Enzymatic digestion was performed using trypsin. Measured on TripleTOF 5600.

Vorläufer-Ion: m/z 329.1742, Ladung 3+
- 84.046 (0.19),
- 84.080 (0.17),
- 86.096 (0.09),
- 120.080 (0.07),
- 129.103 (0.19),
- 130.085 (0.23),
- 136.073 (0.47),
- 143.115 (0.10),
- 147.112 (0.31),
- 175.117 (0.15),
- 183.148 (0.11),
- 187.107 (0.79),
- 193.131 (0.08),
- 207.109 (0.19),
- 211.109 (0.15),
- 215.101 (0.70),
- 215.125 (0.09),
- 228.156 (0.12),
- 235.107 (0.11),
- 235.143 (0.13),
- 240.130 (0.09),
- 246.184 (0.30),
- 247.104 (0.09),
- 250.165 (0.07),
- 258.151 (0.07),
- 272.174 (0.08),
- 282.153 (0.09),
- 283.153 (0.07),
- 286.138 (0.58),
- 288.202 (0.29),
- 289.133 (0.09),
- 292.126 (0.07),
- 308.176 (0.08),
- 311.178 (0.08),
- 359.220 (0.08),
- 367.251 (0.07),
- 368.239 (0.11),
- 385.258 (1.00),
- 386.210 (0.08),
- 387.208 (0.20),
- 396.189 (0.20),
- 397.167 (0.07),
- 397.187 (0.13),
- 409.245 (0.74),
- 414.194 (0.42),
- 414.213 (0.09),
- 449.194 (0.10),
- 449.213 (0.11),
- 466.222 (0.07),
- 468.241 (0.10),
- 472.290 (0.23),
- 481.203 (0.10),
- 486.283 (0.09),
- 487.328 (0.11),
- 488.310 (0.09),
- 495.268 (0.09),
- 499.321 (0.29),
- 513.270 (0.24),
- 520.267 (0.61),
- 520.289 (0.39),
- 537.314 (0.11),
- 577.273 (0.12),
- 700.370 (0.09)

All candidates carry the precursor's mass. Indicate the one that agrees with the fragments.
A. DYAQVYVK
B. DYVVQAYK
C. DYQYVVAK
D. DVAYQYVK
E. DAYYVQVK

Option D. Ion types: b and y; matched: 4 for A, 1 for B, 1 for C, 10 for D and 2 for E.

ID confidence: highly likely, 90%
Interpreted peaks: 84.046 imm. Q-17, 84.080 imm. K-17, 129.103 y1-18, 130.085 y1-17, 136.073 imm. Y, 147.112 y1, 187.107 a2, 215.101 b2, 235.107 AY internal, 246.184 y2, 286.138 b3, 386.210 y6(2+), 409.245 y3, 449.194 b4, 520.267 y4-17, 537.314 y4, 577.273 b5, 700.370 y5